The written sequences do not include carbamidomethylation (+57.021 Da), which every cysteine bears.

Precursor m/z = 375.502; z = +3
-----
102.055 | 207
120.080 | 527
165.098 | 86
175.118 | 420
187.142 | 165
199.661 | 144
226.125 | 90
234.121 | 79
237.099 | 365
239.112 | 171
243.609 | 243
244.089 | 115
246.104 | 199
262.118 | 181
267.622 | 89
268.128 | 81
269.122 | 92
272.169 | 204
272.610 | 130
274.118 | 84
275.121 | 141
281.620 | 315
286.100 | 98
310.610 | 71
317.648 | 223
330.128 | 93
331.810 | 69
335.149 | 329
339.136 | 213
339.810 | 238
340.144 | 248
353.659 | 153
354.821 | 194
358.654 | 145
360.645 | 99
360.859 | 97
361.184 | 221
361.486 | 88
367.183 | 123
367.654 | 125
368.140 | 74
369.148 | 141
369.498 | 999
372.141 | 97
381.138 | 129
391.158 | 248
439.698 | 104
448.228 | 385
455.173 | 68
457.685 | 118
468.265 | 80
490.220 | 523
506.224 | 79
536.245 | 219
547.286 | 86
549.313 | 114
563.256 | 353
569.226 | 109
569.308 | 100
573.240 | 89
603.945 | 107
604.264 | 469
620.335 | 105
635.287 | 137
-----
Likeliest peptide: DHHTADLCR (0.99)
Elemental formula: C44H69N17O16S; Calculated mass: 1123.4829 Da; Bond coverage: 5 of 8; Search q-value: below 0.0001; Protein match: Protein-glutamine gamma-glutamyltransferase 2 (TGM2, P21980); Position in protein: 20-28; Protein's organism: Homo sapiens; Observed mass: 1123.484 Da
Peak labels:
-----
102.055 | 207 (none)
120.080 | 527 (none)
165.098 | 86 (none)
175.118 | 420 (y1)
187.142 | 165 (none)
199.661 | 144 (none)
226.125 | 90 (none)
234.121 | 79 (none)
237.099 | 365 (b4-H2O++)
239.112 | 171 (none)
243.609 | 243 (none)
244.089 | 115 (none)
246.104 | 199 (b4++)
262.118 | 181 (none)
267.622 | 89 (none)
268.128 | 81 (none)
269.122 | 92 (none)
272.169 | 204 (none)
272.610 | 130 (b5-H2O++)
274.118 | 84 (none)
275.121 | 141 (none)
281.620 | 315 (b5++)
286.100 | 98 (none)
310.610 | 71 (none)
317.648 | 223 (y5++)
330.128 | 93 (b6-H2O++)
331.810 | 69 (none)
335.149 | 329 (y2)
339.136 | 213 (b6++)
339.810 | 238 (none)
340.144 | 248 (none)
353.659 | 153 (none)
354.821 | 194 (none)
358.654 | 145 (none)
360.645 | 99 (none)
360.859 | 97 (none)
361.184 | 221 (none)
361.486 | 88 (none)
367.183 | 123 (none)
367.654 | 125 (none)
368.140 | 74 (none)
369.148 | 141 (none)
369.498 | 999 (parent-H2O+++)
372.141 | 97 (b3-H2O)
381.138 | 129 (none)
391.158 | 248 (none)
439.698 | 104 (none)
448.228 | 385 (y3)
455.173 | 68 (none)
457.685 | 118 (none)
468.265 | 80 (none)
490.220 | 523 (none)
506.224 | 79 (none)
536.245 | 219 (none)
547.286 | 86 (none)
549.313 | 114 (none)
563.256 | 353 (y4)
569.226 | 109 (none)
569.308 | 100 (none)
573.240 | 89 (none)
603.945 | 107 (none)
604.264 | 469 (none)
620.335 | 105 (none)
635.287 | 137 (none)
-----

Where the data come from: The sample originates from Homo sapiens. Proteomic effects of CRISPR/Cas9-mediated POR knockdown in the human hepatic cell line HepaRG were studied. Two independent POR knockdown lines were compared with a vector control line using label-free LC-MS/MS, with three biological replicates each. The sample: strain: HepaRG; material: differentiated HepaRG cells. The proteins were cleaved with trypsin. Instrument for these spectra: 6550 iFunnel Q-TOF LC/MS.